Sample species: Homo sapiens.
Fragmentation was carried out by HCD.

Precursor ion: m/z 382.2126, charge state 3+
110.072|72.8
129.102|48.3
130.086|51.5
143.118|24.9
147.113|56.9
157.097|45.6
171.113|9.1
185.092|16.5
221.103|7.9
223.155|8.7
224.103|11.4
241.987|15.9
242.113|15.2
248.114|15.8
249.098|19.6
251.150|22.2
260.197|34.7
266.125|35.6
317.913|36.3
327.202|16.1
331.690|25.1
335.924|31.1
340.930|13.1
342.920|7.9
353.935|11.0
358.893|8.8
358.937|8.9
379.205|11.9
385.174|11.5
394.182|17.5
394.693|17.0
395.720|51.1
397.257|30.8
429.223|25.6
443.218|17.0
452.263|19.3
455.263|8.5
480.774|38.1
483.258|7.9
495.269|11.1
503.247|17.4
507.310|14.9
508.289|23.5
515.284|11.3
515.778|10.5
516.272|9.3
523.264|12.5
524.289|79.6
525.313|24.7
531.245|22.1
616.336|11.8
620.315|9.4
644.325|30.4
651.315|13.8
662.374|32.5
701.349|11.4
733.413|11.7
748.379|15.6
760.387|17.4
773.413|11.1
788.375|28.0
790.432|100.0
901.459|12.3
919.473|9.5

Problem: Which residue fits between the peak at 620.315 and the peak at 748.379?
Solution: It works out to 128.064, which fits glutamine (Q) (residue mass 128.059).

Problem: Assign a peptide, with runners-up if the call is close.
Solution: PSGIGAHQHLK
Probability correct: 0.99

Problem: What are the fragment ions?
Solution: immonium H = 110.072, y1-H2O = 129.102, y1-NH3 = 130.086, internal GI-CO = 143.118, y1 = 147.113, a2 = 157.097, internal GI = 171.113, b2 = 185.092, internal HL-CO = 223.155, b3-H2O = 224.103, b3 = 242.113, internal HL = 251.150, y2 = 260.197, internal HQ = 266.125, y5 2+ = 331.690, internal GAHQ = 394.182, y7 2+ = 395.720, y3 = 397.257, b9 2+ = 443.218, y8 2+ = 452.263, a6 = 455.263, y9 2+ = 480.774, b6 = 483.258, y4-NH3 = 508.289, y10-H2O 2+ = 515.284, y10-NH3 2+ = 515.778, y10 2+ = 524.289, y4 = 525.313, b7 = 620.315, y5 = 662.374, y6 = 733.413, b8 = 748.379, y7 = 790.432

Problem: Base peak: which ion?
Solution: At m/z 790.432: y7, corresponding to the last 7 residues (GAHQHLK), charge 1+.

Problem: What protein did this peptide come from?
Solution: Leucine-rich repeat-containing protein 27 (LRRC27, Q9C0I9), residues 107 to 117.

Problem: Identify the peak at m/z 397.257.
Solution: Peak m/z 397.257 -> y3: the last 3 residues (HLK), charge 1+.